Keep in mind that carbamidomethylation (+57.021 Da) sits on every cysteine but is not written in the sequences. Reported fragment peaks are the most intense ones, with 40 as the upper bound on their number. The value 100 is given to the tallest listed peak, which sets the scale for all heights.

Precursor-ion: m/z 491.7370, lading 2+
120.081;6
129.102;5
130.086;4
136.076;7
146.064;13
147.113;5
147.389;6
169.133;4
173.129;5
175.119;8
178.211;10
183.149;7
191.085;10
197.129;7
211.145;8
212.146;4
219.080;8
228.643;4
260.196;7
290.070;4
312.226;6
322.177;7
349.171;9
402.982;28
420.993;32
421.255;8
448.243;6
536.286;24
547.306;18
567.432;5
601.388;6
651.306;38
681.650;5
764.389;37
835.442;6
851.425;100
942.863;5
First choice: MSLDDFVR (prob. 0.99)
Modified residues: none; Molecular formula: C42H67N11O14S; Calculated mass: 981.4590 Da; Matched intensity: 51%; Precursor neutral mass: 981.459 Da
Peak labels: 120.081 Imm-F; 175.119 y1; 191.085 a2; 219.080 b2; 421.255 y3; 536.286 y4; 651.306 y5; 764.389 y6; 851.425 y7

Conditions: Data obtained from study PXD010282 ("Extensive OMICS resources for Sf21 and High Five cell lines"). The study covers Spodoptera frugiperda and Trichoplusia ni. Sample details: strain: High Five; material: cells; extract: tryptic peptides, high pH reversed-phase prefractionated; method: MaxQuant Andromeda peak list, HCD FTMS. The protein sample was treated with trypsin for digestion. Peaks come from MaxQuant's processed lists, in which most multiply charged fragments are given as 1+.